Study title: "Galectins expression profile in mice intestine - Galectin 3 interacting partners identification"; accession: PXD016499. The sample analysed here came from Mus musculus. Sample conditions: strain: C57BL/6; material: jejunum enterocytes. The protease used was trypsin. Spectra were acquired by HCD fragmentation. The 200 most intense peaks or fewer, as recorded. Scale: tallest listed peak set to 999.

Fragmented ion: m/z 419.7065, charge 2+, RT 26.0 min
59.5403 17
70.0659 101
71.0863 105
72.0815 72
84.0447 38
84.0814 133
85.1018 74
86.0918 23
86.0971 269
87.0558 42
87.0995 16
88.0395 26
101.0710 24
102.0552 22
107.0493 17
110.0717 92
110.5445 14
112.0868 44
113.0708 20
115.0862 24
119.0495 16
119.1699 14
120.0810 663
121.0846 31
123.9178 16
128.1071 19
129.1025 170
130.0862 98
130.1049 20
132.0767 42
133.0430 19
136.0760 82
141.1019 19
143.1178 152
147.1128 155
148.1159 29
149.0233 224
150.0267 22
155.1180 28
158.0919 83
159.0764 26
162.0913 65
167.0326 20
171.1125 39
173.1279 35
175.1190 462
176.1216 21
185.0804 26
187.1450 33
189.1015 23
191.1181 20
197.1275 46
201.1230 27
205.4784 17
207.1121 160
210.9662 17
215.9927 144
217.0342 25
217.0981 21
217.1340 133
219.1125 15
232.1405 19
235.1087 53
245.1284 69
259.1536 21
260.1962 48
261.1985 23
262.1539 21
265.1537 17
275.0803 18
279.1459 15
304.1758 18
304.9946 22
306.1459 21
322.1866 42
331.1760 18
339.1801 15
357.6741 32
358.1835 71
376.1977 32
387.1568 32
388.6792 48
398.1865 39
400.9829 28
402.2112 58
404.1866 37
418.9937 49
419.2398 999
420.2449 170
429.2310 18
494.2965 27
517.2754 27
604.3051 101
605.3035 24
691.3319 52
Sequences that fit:
- FSSINDR, 0.95
Mods: none
Formula: C35H55N11O13
Monoisotopic mass: 837.3981 Da
Intensity explained: 32%
Protein: Zinc finger ZZ-type and EF-hand domain-containing protein 1 (Zzef1, Q5SSH7)
Position in protein: 1660-1666
Taxon: Mus musculus
Ions assigned: 86.0971: imm. L/I, 87.0558: imm. N, 87.0995: imm. L/I isotope, 88.0395: imm. D, 112.0868: imm. R-NH3, 120.0810: imm. F, 121.0846: imm. F isotope, 158.0919: y1-NH3, 175.1190: y1, 176.1216: y1 isotope, 207.1121: a2, 217.0981: b2-H2O, 235.1087: b2, 387.1568: y3-NH3, 404.1866: y3, 517.2754: y4, 604.3051: y5, 605.3035: y5 isotope, 691.3319: y6